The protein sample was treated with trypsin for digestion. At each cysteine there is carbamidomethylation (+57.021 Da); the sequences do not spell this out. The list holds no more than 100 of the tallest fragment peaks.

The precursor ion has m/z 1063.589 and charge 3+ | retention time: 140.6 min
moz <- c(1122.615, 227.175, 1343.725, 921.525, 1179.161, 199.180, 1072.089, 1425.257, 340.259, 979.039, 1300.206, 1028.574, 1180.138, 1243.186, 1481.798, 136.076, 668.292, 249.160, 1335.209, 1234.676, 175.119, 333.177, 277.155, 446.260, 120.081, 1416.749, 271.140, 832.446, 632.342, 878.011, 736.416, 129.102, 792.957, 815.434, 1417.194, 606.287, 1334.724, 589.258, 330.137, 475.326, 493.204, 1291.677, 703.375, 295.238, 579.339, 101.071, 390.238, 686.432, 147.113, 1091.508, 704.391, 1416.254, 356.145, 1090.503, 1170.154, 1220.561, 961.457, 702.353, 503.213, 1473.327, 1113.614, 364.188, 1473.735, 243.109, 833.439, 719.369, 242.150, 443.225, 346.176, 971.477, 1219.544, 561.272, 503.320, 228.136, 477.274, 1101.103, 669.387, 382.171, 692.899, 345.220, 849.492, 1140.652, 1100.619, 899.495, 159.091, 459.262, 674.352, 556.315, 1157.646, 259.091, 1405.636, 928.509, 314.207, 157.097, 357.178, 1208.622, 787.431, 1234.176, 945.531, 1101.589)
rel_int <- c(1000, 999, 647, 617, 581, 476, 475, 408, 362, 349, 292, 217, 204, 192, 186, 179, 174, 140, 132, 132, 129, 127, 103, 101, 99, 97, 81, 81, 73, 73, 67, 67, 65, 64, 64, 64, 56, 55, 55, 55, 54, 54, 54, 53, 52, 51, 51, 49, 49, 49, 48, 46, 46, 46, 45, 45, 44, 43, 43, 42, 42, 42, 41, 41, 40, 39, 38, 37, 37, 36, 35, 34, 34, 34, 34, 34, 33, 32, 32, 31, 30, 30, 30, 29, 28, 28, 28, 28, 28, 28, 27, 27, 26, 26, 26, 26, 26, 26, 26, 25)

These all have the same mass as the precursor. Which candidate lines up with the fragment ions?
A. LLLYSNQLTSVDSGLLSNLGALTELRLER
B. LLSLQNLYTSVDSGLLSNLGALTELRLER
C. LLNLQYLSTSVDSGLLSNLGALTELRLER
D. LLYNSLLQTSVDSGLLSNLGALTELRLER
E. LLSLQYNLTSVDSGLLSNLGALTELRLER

Choose A, LLLYSNQLTSVDSGLLSNLGALTELRLER. b and y ions matched: 24 for A, 19 for B, 17 for C, 20 for D and 20 for E.

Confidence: firm
Marked peaks:
1122.62,y21²⁺
227.18,b2
1343.73,y25²⁺
921.53,y17²⁺
1179.16,y22²⁺
199.18,a2
1072.09,y20²⁺
1425.26,y26²⁺
340.26,b3
979.04,y18²⁺
1300.21,y24²⁺
1028.57,y19²⁺
1243.19,y23²⁺
1481.80,y27²⁺
136.08,imm(Y)
249.16,int LY-CO
1335.21,y25-NH3²⁺
1234.68,y23-NH3²⁺
175.12,y1
277.16,int LY
1416.75,b13-H2O
878.01,y16²⁺
736.42,y13²⁺
792.96,y14²⁺
815.43,b7-NH3
1334.72,y25-H2O²⁺
475.33,a4
493.20,int YSNQ
579.34,y10²⁺
101.07,imm(Q)
390.24,int LLY
686.43,y5
704.39,b6
1416.25,y26-H2O²⁺
1170.15,y22-H2O²⁺
1113.61,y21-H2O²⁺
364.19,int LYS
243.11,int NQ
242.15,int QL
443.23,int SNQL
346.18,int LYS-H2O
503.32,b4
228.14,int NL
477.27,int LLYS
692.90,y12²⁺
849.49,y15²⁺
899.50,y7-NH3
556.32,y4-NH3
928.51,b8-NH3
314.21,int LLS
1234.18,y23-H2O²⁺
945.53,b8
Likely co-fragmented peptide: GVNLEESLEYLQFMENAEEEEAWLGEK, charge 3, m/z 1062.82; its peaks: y1 147.11, b2 157.10, b3 271.14, y3 333.18, y4 446.26, y5 632.34, y6 703.38, y8 961.46, y9 1090.50, y10 1219.54